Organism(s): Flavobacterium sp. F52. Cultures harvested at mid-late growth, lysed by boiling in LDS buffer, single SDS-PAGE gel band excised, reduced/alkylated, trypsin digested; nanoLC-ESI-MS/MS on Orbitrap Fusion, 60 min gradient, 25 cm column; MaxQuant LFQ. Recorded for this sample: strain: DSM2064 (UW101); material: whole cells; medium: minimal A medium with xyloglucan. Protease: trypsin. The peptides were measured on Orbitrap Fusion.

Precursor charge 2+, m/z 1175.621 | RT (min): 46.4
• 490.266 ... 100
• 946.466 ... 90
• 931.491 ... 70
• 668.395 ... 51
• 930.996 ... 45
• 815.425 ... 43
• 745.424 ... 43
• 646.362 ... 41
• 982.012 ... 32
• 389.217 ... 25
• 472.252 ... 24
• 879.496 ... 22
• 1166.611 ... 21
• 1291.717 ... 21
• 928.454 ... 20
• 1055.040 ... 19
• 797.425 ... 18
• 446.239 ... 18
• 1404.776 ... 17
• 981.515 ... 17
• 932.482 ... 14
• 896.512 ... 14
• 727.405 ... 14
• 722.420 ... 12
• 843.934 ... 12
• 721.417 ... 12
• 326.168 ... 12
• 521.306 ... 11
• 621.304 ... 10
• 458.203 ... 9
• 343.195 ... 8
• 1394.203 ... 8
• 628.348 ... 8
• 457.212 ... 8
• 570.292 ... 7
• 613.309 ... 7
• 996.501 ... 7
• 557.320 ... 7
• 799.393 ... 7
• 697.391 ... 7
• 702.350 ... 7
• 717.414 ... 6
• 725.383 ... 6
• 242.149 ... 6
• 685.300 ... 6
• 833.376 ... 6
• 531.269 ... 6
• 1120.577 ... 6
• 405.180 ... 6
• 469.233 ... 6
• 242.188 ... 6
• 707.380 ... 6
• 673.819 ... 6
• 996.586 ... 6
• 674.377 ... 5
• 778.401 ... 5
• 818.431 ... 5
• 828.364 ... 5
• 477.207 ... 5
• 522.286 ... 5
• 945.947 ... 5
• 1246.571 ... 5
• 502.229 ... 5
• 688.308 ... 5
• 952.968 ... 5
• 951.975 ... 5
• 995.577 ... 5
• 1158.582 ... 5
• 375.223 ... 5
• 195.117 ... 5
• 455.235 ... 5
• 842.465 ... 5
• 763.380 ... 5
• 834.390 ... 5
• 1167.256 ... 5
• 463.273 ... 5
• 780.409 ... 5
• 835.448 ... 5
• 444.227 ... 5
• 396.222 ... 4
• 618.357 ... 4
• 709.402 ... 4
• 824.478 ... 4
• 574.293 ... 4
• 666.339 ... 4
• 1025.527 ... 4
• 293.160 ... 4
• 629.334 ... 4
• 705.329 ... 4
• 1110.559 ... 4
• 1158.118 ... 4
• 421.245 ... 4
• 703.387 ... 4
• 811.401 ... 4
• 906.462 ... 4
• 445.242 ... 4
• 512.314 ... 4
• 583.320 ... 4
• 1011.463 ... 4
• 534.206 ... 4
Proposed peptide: IQFTPDLMPSDILGTSIFNLK
P(correct): 0.90
Other candidates: -
Mods: none | Chemical formula: C108H172N24O32S | Share of listed intensity explained: 52% | Backbone bonds with an ion: 9 of 20 | Order not shown by the fragments: I1-Q2, P5-D6, P9-L13, G14-T15, S16-I17, F18-K21
Fragment ions: {"b2": 242.149, "y2-H2O": 242.188, "internal-PDL": 326.168, "b3": 389.217, "internal-PDLM": 457.212, "b4-H2O": 472.252, "b4": 490.266, "y4": 521.306, "b5-NH3": 570.292, "b6": 702.350, "y6": 721.417, "b7-H2O": 797.425, "b7": 815.425, "y8": 879.496, "b8-H2O": 928.454, "y17 2+": 930.996, "y17 2+ 13C": 931.491, "b8": 946.466, "y18 2+": 981.515, "y18 2+ 13C": 982.012, "b9-H2O": 1025.527, "y19 2+": 1055.040, "y20-NH3 2+": 1110.559, "prec-H2O 2+": 1166.611, "y13": 1404.776}